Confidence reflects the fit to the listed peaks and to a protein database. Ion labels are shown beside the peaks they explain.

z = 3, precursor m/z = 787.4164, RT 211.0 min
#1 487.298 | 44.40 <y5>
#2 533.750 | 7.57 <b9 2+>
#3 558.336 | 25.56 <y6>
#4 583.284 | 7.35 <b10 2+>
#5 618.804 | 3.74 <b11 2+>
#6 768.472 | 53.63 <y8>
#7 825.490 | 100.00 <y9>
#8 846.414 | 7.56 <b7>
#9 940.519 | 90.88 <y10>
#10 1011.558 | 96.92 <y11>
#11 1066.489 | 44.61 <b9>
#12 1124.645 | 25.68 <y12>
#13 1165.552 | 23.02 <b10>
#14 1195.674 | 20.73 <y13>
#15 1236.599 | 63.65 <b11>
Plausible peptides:
#1 GREFLENYGVAIADGPLAGLAAR (good)
Mods: none
Formula: C105H166N30O32
Precursor mass error: -0.5 ppm
Explained intensity: 100%
Bond coverage: 10 of 22
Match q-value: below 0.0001
Source protein: Thiol peroxidase (tpx, Q88GY0)
Location: 110-132
Observed mass: 2359.227 Da

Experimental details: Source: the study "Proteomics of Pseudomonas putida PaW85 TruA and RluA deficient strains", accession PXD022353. This sample is of Pseudomonas putida KT2440 origin. The enzyme used for digestion was trypsin. What were the spectra measured on? LTQ Orbitrap XL.